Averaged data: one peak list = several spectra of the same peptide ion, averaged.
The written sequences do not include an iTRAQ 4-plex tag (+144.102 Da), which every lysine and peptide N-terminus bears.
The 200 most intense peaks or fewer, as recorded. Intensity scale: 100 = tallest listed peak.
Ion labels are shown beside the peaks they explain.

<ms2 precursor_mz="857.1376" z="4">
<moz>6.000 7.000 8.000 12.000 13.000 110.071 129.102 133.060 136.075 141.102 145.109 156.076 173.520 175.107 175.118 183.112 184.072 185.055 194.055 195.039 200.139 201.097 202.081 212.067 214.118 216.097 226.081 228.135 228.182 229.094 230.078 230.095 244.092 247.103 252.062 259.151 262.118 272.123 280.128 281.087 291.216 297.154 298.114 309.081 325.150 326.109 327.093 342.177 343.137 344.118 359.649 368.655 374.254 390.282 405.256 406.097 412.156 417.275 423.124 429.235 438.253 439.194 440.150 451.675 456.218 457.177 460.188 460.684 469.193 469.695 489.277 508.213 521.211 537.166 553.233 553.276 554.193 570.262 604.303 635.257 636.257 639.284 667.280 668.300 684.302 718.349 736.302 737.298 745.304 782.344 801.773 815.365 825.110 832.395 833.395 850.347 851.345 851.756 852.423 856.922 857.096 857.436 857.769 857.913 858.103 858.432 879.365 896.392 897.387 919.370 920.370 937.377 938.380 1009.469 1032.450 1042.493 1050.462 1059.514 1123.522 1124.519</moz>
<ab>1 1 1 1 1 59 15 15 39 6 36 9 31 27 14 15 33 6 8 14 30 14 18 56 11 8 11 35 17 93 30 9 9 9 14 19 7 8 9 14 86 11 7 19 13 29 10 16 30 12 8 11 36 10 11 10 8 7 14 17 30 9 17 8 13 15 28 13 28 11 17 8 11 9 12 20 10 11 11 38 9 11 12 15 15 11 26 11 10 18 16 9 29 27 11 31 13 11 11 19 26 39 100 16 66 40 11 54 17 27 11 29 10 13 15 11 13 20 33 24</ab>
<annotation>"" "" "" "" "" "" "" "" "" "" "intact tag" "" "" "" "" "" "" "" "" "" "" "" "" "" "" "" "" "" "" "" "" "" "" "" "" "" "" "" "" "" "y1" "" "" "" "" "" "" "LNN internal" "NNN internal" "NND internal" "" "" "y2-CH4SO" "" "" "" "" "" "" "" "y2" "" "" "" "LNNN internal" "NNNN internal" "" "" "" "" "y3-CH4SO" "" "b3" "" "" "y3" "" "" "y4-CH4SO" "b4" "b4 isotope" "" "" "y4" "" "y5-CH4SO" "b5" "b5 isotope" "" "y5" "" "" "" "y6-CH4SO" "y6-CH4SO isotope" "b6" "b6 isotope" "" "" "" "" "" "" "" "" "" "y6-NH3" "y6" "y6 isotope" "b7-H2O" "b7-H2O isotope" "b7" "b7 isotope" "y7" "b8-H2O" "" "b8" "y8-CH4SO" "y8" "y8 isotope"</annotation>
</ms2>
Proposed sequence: DM(ox)NNTNSLNNNNINNNNNININNDDM(ox)K (99%)
Modifications: oxidation on M2 and oxidation on M26; Chemical formula: C127[13C]6H217N45[15N]2O55S2; Share of listed intensity explained: 35%; Order not shown by the fragments: D1-N3, N9-I19

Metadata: Material from Plasmodium falciparum was analysed. The experiment used HCD for fragmentation.